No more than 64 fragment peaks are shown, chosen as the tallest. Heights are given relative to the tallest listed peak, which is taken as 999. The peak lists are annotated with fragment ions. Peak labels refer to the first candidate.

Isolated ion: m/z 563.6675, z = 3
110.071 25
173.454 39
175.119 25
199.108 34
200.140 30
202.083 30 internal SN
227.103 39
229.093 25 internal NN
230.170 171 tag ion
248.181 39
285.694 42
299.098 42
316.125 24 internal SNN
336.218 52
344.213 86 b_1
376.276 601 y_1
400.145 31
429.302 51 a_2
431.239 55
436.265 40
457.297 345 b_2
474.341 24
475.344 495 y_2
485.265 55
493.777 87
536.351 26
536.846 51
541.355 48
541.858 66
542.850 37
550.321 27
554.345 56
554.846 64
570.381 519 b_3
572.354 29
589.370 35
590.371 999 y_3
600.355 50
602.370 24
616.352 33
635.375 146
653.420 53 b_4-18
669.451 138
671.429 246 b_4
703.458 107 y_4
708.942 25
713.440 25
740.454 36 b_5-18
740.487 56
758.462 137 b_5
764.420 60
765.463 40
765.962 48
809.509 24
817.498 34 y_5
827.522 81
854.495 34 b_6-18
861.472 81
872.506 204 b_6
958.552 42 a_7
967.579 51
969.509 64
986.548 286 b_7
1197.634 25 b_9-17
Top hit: [TMT6plex]-NILTSNNIDVK[TMT6plex]
Confidence: 90%
Mods: a TMT 6/10/11-plex tag on the N-terminus and a TMT 6/10/11-plex tag on K11 | Monoisotopic mass: 1687.9874 Da | Mass error: -4.0 ppm | Explained intensity: 69% | Organism: Homo sapiens | Observed mass: 1687.981 Da | Order not fixed by the main ion series: none

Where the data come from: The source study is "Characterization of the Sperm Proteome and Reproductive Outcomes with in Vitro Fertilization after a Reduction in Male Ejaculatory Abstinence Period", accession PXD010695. The biological material was derived from Homo sapiens. The study asks why semen from a short ejaculatory abstinence gives better sperm quality and IVF outcomes. Normal men gave a semen sample after 3–7 days of abstinence and a second one after 1–3 hours, and sperm proteomes and protein lysine modifications were compared between the two abstinence periods. The sample: material: sperm from semen; clinical group: normal. The peptides come from proteins digested with trypsin. Instrument: Orbitrap Fusion; fragmentation: HCD.